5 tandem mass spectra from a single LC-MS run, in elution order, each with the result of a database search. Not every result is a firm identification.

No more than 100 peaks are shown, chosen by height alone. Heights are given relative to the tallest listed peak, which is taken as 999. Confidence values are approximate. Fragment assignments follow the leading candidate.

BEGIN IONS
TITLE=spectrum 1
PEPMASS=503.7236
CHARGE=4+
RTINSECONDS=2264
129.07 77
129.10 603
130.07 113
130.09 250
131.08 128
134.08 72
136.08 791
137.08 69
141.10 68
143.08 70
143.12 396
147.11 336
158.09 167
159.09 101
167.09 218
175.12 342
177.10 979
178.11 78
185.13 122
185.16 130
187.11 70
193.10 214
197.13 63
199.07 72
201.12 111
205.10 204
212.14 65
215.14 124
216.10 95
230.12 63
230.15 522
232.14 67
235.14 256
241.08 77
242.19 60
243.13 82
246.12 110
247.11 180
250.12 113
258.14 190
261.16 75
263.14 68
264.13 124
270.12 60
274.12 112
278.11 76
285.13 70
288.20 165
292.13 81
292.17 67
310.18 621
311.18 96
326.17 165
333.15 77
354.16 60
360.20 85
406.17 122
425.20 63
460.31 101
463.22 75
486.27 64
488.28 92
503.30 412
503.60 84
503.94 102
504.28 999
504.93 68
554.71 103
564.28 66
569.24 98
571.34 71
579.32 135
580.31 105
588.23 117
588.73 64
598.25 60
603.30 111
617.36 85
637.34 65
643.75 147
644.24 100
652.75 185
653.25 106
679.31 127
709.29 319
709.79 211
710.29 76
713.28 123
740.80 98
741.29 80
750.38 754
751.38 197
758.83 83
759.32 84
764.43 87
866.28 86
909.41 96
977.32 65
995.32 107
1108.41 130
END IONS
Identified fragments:
* 129.10 = y1-H2O
* 130.09 = y1-NH3
* 136.08 = imm Y
* 137.08 = imm Y M+1
* 147.11 = y1
* 177.10 = a2
* 178.11 = a2 M+1
* 205.10 = b2
* 285.13 = y5^2
* 292.17 = y2-H2O
* 310.18 = y2
* 311.18 = y2 M+1
* 333.15 = b3
* 425.20 = y3
* 504.28 = internal-QYVL
* 588.23 = y9^2
* 588.73 = y9^2 M+1
* 643.75 = y10-H2O^2
* 644.24 = y10-H2O^2 M+1
* 652.75 = y10^2
* 653.25 = y10^2 M+1
* 709.29 = y11^2
* 709.79 = y11^2 M+1
* 710.29 = y11^2 M+2
* 758.83 = y12^2
Potential peptides:
1) GFQYVLEC[Carbamidomethyl]DH[Carbamidomethyl]HSGDYK (very weak)
2) GFQYVLEC[Carbamidomethyl]DHH[Carbamidomethyl]SGDYK (very weak)
3) GFQYVLEC[Carbamidomethyl]D[Carbamidomethyl]HHSGDYK (very weak)
Localization is not certain.
Measured neutral mass: 2010.865 Da

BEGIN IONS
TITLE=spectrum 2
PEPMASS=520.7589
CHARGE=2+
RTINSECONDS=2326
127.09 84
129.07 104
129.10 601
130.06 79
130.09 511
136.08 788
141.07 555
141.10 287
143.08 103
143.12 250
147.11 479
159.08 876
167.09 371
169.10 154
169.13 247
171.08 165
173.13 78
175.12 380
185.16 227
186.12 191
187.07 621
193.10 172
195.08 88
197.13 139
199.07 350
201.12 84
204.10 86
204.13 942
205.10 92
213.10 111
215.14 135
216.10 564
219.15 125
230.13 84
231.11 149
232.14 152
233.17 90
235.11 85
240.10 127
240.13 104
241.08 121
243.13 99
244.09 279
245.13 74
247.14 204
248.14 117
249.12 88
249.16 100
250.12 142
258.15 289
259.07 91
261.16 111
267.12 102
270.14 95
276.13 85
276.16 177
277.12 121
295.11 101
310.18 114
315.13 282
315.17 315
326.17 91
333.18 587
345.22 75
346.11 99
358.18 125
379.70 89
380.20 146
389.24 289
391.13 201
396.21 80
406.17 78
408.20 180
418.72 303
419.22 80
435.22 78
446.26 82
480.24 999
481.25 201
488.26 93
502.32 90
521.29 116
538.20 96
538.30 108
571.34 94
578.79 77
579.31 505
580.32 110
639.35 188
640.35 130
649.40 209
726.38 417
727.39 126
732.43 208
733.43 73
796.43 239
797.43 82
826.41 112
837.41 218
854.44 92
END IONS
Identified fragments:
* 129.10 = y1-H2O
* 130.09 = y1-NH3
* 147.11 = y1
* 159.08 = a2
* 187.07 = b2
* 315.13 = b3
* 315.17 = y2-H2O
* 333.18 = y2
* 418.72 = y6-H2O^2
* 419.22 = y6-H2O^2 M+1
* 480.24 = y3
* 481.25 = y3 M+1
* 579.31 = y4
* 580.32 = y4 M+1
* 726.38 = y5
* 727.39 = y5 M+1
* 837.41 = y6-NH3
* 854.44 = y6
Potential peptides:
1) GEQFVFE[Carbamidomethyl]K (moderate)
Measured neutral mass: 1039.503 Da

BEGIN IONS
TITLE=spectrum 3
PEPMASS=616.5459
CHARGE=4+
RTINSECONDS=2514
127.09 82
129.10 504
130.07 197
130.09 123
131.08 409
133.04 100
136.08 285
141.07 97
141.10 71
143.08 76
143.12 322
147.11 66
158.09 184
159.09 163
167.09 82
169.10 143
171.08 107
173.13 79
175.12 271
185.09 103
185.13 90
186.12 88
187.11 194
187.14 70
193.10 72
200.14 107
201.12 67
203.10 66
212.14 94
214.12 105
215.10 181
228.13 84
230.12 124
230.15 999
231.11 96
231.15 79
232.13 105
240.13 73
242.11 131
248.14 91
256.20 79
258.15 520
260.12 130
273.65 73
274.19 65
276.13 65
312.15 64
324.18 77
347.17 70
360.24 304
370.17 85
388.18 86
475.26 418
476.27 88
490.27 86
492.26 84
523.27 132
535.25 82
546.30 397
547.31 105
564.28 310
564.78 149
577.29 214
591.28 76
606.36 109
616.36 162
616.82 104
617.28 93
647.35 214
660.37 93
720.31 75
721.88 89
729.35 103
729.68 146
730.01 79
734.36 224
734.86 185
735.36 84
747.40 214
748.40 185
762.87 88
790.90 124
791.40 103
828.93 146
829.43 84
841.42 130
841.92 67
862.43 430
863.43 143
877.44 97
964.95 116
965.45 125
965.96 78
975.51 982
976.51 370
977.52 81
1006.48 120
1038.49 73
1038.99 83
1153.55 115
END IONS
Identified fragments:
* 129.10 = y1-H2O
* 130.09 = y1-NH3
* 131.08 = a1
* 133.04 = imm C(cam)
* 147.11 = y1
* 159.09 = y4^3
* 232.13 = a2
* 242.11 = b2-H2O
* 260.12 = b2
* 273.65 = y5^2
* 324.18 = y6^2
* 360.24 = y3
* 370.17 = b3-H2O
* 388.18 = b3
* 475.26 = y4
* 476.27 = y4 M+1
* 535.25 = b4
* 546.30 = y5
* 647.35 = y6
* 729.35 = b12^2
* 734.36 = y13^2
* 734.86 = y13^2 M+1
* 735.36 = y13^2 M+2
* 790.90 = y14^2
* 791.40 = y14^2 M+1
* 841.42 = y15^2
* 841.92 = y15^2 M+1
* 877.44 = y8
* 964.95 = y17^2
* 965.45 = y17^2 M+1
* 965.96 = y17^2 M+2
* 1006.48 = y9
* 1038.49 = y18^2
* 1038.99 = y18^2 M+1
* 1153.55 = y10
Potential peptides:
1) [Carbamidomethyl]-TTQFSC[Carbamidomethyl]TLGEKFEETTADGRK (strong)
Calculated mass: 2462.1384 Da | Cleavages seen: 14 of 20 | Protein: Fatty acid-binding protein 5 (FABP5, Q01469) | Measured neutral mass: 2462.154 Da | Residues the ladder does not order: T1-T2, S5-C6, G9-K11, E14-T15, G19-R20

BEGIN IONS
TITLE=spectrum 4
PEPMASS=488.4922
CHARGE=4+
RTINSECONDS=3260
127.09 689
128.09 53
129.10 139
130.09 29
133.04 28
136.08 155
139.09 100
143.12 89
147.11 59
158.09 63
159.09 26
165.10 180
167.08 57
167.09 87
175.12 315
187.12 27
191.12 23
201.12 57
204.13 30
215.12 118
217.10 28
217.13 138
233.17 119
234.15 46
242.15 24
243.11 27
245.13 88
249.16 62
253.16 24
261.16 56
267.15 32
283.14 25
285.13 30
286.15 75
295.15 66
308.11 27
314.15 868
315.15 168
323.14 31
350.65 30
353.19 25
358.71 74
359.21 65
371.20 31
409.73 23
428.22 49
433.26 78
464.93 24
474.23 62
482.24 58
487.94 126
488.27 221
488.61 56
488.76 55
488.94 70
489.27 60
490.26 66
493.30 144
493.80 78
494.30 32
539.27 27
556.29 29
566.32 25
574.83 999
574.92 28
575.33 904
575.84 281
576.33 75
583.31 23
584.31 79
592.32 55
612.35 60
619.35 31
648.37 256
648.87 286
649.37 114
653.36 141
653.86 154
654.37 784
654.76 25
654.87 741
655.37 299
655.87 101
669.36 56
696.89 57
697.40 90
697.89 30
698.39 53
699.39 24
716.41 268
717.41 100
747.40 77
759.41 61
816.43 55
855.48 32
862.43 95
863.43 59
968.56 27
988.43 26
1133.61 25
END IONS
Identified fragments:
* 129.10 = y1-H2O
* 130.09 = y1-NH3
* 133.04 = imm C(cam)
* 147.11 = y1
* 167.09 = y4^3
* 234.15 = y2
* 308.11 = b2
* 353.19 = y3-H2O
* 371.20 = y3
* 482.24 = y4-NH3
* 612.35 = y5
* 759.41 = y6
Potential peptides:
1) FC[Carbamidomethyl]ADH[Carbamidomethyl]PFLFFIQHSK (very weak)
2) [Carbamidomethyl]-FC[Carbamidomethyl]ADHPFLFFIQHSK (very weak)
Localization is not certain.
Measured neutral mass: 1949.940 Da

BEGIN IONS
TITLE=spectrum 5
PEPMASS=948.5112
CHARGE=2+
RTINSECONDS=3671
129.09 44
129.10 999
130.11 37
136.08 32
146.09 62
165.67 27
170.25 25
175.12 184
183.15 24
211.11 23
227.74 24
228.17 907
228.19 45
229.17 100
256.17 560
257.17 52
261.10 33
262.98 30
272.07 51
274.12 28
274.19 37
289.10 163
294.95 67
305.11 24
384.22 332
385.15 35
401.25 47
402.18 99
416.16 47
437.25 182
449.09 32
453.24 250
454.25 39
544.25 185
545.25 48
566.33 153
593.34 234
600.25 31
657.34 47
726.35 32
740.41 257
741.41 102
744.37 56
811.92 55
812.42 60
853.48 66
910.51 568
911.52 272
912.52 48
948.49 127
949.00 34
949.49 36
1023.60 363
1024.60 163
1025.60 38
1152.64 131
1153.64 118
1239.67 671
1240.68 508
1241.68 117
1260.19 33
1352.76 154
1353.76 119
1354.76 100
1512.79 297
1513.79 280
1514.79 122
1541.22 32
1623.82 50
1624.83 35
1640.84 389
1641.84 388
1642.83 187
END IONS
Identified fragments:
* 129.10 = a1
* 130.11 = a1 M+1
* 136.08 = imm Y
* 175.12 = y1
* 228.17 = a2
* 229.17 = a2 M+1
* 256.17 = b2
* 257.17 = b2 M+1
* 261.10 = internal-QC[Carbamidomethyl]-CO
* 274.12 = internal-C[Carbamidomethyl]I
* 274.19 = y2
* 289.10 = internal-QC[Carbamidomethyl]
* 384.22 = b3
* 402.18 = internal-QC[Carbamidomethyl]I
* 437.25 = y3
* 544.25 = b4
* 545.25 = b4 M+1
* 593.34 = y5
* 657.34 = b5
* 726.35 = b6-H2O
* 740.41 = y6
* 741.41 = y6 M+1
* 744.37 = b6
* 811.92 = y14-H2O^2
* 812.42 = y14-NH3^2
* 853.48 = y7
* 910.51 = y8
* 911.52 = y8 M+1
* 912.52 = y8 M+2
* 1023.60 = y9
* 1024.60 = y9 M+1
* 1025.60 = y9 M+2
* 1152.64 = y10
* 1153.64 = y10 M+1
* 1239.67 = y11
* 1240.68 = y11 M+1
* 1241.68 = y11 M+2
* 1352.76 = y12
* 1353.76 = y12 M+1
* 1354.76 = y12 M+2
* 1512.79 = y13
* 1513.79 = y13 M+1
* 1514.79 = y13 M+2
* 1623.82 = y14-NH3
* 1624.83 = y14-NH3 M+1
* 1640.84 = y14
* 1641.84 = y14 M+1
Potential peptides:
1) [Carbamidomethyl]-VVQC[Carbamidomethyl]ISELGIFGVYVR (weak)
Measured neutral mass: 1895.008 Da

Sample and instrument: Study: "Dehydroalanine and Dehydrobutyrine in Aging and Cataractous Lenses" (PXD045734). Organism(s): Homo sapiens. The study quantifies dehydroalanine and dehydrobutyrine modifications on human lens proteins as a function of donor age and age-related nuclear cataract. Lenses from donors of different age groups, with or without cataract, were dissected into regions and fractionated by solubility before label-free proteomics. Lens regions homogenized and split into water-soluble, urea-soluble and urea-insoluble fractions; reduced, alkylated, trypsin-digested, STAGE-tip cleaned; nanoLC C18 90-min gradient, Q Exactive Plus, data-dependent HCD MS/MS. Sample details: material: lens fiber cells; extract: urea-insoluble fraction; lens region: cortex. Cleavage enzyme: trypsin. The experiment used HCD for fragmentation.